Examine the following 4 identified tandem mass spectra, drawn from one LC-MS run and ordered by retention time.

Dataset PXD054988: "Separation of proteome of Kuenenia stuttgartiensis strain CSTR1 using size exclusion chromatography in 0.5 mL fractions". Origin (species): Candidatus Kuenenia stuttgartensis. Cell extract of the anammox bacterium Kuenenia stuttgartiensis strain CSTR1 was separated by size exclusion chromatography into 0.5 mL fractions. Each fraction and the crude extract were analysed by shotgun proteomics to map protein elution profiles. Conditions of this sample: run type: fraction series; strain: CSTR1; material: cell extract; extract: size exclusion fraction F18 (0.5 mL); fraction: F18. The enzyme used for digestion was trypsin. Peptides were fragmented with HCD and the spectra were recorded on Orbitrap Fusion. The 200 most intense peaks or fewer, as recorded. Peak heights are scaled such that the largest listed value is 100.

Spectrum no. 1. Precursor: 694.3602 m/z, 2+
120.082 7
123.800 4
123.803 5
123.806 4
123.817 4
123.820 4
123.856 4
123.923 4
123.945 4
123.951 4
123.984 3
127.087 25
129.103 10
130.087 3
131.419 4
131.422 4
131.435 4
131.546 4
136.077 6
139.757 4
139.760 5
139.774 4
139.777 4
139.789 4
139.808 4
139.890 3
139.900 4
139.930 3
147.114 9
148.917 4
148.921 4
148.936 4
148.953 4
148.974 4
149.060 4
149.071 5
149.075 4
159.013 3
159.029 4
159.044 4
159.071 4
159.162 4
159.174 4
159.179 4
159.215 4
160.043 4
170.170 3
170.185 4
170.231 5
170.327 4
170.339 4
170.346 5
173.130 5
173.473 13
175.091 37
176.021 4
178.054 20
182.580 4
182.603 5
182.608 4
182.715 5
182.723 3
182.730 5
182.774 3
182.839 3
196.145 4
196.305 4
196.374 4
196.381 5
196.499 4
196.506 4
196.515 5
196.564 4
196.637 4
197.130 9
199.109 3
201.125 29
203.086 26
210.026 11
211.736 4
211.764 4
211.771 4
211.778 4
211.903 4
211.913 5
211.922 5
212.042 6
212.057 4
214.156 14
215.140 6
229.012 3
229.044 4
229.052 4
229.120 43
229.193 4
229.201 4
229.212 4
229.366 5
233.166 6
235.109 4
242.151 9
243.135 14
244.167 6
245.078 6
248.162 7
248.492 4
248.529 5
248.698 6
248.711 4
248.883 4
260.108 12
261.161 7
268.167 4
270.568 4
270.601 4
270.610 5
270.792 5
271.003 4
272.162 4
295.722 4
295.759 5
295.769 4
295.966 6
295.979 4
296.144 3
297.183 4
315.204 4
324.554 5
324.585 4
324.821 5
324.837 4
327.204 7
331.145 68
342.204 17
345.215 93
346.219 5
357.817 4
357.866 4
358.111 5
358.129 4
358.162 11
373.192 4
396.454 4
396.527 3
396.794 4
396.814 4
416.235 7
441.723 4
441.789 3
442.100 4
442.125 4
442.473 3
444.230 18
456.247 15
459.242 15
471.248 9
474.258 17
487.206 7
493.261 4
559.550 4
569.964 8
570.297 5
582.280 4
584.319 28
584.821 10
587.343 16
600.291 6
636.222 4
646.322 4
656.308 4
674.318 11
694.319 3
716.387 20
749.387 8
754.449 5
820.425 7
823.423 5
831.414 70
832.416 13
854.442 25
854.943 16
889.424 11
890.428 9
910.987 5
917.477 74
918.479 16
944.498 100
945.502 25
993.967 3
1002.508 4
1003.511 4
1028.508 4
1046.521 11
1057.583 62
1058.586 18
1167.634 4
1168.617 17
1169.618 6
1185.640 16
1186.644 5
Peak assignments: y1 (147.114) | y2 (248.162) | y3 (345.215) | y4 (474.258) | y5 (587.343) | y6 (716.387) | y7 (831.414) | y8 (944.498) | y9 (1057.583) | y10 (1185.640) | b2 (203.086) | b3 (331.145) | b4 (444.230) | y1-H2O (129.103) | y1-NH3 (130.087) | y3-H2O (327.204) | y4-H2O (456.247) | y10-H2O (1167.634) | y10-NH3 (1168.617) | y10-H2O++ (584.319) | a2 (175.091) | a4 (416.235) | internal-PT (199.109) | internal-ID-CO (201.125) | internal-QI-CO (214.156) | internal-EL-CO (215.140) | internal-ID (229.120) | internal-QI (242.151) | internal-EL (243.135) | internal-DE (245.078) | internal-MQ (260.108) | internal-IID (342.204) | internal-IDE (358.162) | internal-MQI (373.192) | internal-IIDE (471.248) | internal-DELE (487.206) | y3 isotope (346.219) | y10-H2O++ isotope (584.821) | y7 isotope (832.416) | y8 isotope (945.502) | y9 isotope (1058.586) | y10-NH3 isotope (1169.618) | y10 isotope (1186.644)
What it could be:
- AMQIIDELEPTK, near certain, 99%
Formula: C60H102N14O21S
Error: -0.4 ppm
Order not fixed by the main ion series: A1-M2

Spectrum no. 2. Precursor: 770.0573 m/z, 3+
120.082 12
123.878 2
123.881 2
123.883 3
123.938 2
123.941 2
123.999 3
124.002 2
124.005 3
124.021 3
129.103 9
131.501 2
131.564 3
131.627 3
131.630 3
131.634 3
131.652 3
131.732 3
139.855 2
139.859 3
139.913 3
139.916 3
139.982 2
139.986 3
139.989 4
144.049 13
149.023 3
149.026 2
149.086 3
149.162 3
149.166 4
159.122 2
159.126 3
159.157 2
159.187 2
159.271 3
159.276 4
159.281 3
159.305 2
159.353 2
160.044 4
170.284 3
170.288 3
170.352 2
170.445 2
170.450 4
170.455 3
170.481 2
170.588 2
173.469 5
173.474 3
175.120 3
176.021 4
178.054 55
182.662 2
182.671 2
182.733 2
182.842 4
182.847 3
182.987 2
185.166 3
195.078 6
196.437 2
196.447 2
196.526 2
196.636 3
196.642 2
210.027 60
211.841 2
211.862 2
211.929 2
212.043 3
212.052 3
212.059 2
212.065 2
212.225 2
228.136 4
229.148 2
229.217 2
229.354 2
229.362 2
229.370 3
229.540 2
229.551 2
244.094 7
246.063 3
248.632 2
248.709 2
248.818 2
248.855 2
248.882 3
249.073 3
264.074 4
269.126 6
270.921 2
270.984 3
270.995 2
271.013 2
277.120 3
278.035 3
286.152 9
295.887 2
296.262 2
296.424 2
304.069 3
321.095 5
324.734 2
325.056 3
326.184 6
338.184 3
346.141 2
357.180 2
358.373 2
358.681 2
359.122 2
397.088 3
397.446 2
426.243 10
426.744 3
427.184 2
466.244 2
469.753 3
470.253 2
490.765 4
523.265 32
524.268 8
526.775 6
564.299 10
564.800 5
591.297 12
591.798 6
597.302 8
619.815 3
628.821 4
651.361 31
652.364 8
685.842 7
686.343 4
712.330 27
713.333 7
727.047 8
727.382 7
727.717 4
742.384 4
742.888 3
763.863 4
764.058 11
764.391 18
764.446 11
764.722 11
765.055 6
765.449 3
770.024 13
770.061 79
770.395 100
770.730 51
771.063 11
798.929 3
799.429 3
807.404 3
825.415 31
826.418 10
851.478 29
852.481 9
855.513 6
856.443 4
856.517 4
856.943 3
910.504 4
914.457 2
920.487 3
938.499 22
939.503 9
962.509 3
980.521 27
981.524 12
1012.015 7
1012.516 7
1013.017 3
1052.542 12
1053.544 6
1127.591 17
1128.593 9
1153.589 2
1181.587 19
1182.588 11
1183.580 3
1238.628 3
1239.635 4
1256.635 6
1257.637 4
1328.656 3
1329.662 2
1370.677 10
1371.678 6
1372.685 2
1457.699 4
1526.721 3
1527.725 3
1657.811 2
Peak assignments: y1 (175.120) | y2 (338.184) | y3 (466.244) | y4 (523.265) | y5 (651.361) | y5++ (326.184) | y6 (764.446) | y7 (851.478) | y7++ (426.243) | y8 (980.521) | y8++ (490.765) | y9 (1127.591) | y9++ (564.299) | y10 (1256.635) | y10++ (628.821) | y11 (1370.677) | y11++ (685.842) | y12++ (742.384) | y13++ (798.929) | y14++ (856.443) | y17++ (1012.015) | y18+++ (727.047) | b2 (286.152) | b5 (597.302) | b6 (712.330) | b7 (825.415) | b8 (938.499) | b8++ (469.753) | b9 (1052.542) | b9++ (526.775) | b10 (1181.587) | b10++ (591.297) | b11 (1328.656) | b12 (1457.699) | b14 (1657.811) | y8-H2O (962.509) | y10-H2O (1238.628) | y10-H2O++ (619.815) | b2-NH3 (269.126) | b7-H2O (807.404) | b8-H2O (920.487) | b13-H2O (1526.721) | b13-H2O++ (763.863) | a8 (910.504) | a10 (1153.589) | parent-H2O+++ (764.058) | parent-NH3+++ (764.391) | parent+++ (770.061) | internal-LN (228.136) | internal-NE (244.094) | internal-EF (277.120) | internal-LNE (357.180) | internal-PVDD (427.184) | immonium F (120.082) | y7++ isotope (426.744) | b8++ isotope (470.253) | y4 isotope (524.268) | y9++ isotope (564.800) | b10++ isotope (591.798) | y5 isotope (652.364) | y11++ isotope (686.343) | b6 isotope (713.333) | y18+++ isotope (727.382) | y18+++ 2nd isotope (727.717) | y12++ isotope (742.888) | parent-NH3+++ isotope (764.722) | parent-NH3+++ 2nd isotope (765.055) | y6 isotope (765.449) | parent+++ isotope (770.395) | parent+++ 2nd isotope (770.730) | parent+++ 3rd isotope (771.063) | y13++ isotope (799.429) | b7 isotope (826.418) | y7 isotope (852.481) | y14++ isotope (856.943) | b8 isotope (939.503) | y8 isotope (981.524) | y17++ isotope (1012.516) | y17++ 2nd isotope (1013.017) | b9 isotope (1053.544) | y9 isotope (1128.593) | b10 isotope (1182.588) | y10-H2O isotope (1239.635) | y10 isotope (1257.637) | b11 isotope (1329.662) | y11 isotope (1371.678) | y11 2nd isotope (1372.685) | b13-H2O isotope (1527.725)
What it could be:
- ERPVDDILNEFESIKGQYR, near certain, 99%
Formula: C101H158N28O34
Error: +0.2 ppm
Order not fixed by the main ion series: P3-D5

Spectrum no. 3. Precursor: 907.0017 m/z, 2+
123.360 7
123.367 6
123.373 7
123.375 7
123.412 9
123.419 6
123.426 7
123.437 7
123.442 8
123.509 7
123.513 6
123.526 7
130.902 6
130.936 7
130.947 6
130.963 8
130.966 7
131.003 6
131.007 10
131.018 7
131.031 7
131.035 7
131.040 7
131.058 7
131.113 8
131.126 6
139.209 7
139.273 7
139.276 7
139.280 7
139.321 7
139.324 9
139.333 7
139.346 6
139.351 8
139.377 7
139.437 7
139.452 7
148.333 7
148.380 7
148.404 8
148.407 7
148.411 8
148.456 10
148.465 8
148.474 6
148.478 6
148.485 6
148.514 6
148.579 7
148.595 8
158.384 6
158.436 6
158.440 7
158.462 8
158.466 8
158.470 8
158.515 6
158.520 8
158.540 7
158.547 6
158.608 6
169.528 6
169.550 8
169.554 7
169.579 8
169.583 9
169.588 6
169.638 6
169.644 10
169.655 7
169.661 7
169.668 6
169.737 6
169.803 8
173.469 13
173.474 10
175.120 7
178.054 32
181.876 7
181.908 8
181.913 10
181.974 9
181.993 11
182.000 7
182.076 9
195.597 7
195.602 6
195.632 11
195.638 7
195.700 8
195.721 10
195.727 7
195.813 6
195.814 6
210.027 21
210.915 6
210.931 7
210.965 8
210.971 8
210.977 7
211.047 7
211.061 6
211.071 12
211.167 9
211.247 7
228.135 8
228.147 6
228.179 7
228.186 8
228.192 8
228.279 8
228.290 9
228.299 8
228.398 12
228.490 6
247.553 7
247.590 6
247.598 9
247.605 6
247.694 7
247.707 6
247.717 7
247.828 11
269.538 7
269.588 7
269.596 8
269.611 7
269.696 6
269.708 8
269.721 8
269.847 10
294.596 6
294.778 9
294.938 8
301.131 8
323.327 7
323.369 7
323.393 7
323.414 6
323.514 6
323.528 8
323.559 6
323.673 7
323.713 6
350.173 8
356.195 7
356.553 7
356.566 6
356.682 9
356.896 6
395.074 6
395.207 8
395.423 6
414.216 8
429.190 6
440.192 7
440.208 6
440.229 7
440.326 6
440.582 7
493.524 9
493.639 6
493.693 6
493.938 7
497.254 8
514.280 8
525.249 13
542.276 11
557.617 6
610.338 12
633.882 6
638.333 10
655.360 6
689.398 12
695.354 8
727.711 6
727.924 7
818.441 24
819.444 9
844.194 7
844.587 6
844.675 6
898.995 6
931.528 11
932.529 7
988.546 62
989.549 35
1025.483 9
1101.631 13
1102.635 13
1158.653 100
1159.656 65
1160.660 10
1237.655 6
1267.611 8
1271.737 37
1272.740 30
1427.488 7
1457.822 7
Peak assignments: y1 (175.120) | y7 (689.398) | y8 (818.441) | y9 (931.528) | y10 (988.546) | y11 (1101.631) | y12 (1158.653) | y13 (1271.737) | y14 (1457.822) | b4 (356.195) | b5 (542.276) | b6 (655.360) | b5-NH3 (525.249) | b6-NH3 (638.333) | b7-NH3 (695.354) | a5 (514.280) | internal-GLG (228.135) | internal-INW (414.216) | y8 isotope (819.444) | y9 isotope (932.529) | y10 isotope (989.549) | y11 isotope (1102.635) | y12 isotope (1159.656) | y12 2nd isotope (1160.660) | y13 isotope (1272.740)
What it could be:
- AGINWLGLGIESASAVVR, near certain, 99%
Formula: C81H133N23O24
Error: -0.3 ppm
Order not fixed by the main ion series: A1-N4, S12-V17

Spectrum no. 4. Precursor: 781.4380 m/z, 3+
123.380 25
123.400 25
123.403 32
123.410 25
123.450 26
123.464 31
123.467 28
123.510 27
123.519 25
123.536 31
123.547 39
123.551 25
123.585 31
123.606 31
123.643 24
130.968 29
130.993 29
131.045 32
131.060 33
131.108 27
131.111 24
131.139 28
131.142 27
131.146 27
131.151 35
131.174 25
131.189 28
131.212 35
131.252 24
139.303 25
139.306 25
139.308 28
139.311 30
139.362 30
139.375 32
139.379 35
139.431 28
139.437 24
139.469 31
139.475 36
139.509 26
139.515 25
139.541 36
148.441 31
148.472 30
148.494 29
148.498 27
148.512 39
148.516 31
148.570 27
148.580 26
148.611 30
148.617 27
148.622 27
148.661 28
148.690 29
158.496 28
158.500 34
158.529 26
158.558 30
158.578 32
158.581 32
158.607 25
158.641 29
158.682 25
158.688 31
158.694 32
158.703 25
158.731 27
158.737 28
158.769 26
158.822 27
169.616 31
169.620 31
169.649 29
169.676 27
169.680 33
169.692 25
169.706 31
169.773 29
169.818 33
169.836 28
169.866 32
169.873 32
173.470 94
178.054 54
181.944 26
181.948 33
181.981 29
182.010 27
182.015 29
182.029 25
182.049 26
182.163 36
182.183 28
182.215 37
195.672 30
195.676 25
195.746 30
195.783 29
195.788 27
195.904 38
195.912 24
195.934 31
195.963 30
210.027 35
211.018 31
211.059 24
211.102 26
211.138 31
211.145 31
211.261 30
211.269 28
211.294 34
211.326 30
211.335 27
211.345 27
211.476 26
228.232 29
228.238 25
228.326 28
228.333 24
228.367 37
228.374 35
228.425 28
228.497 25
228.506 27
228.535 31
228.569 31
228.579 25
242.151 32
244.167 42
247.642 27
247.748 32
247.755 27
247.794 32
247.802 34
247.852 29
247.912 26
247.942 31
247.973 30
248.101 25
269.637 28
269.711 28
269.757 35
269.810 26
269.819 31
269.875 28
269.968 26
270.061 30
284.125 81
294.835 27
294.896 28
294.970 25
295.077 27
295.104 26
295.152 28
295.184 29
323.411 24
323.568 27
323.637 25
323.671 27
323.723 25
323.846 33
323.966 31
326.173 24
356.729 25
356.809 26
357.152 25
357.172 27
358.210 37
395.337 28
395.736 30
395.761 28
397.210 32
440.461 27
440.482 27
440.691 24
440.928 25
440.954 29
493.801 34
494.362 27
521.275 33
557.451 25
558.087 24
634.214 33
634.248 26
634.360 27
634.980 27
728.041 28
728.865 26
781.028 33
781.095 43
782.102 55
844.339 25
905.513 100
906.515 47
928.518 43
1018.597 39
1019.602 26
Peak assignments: y2 (244.167) | y3 (358.210) | y4 (521.275) | y5 (634.360) | y8 (905.513) | y9 (1018.597) | b2 (242.151) | b8 (928.518) | y8 isotope (906.515) | y9 isotope (1019.602)
What it could be:
- IQFTPDLLPADLLGTLIYNPK, very likely, 90%
Formula: C111H176N24O31
Error: -0.5 ppm
Order not fixed by the main ion series: I1-Q2, F3-L8, P9-L12, G14-L16, P20-K21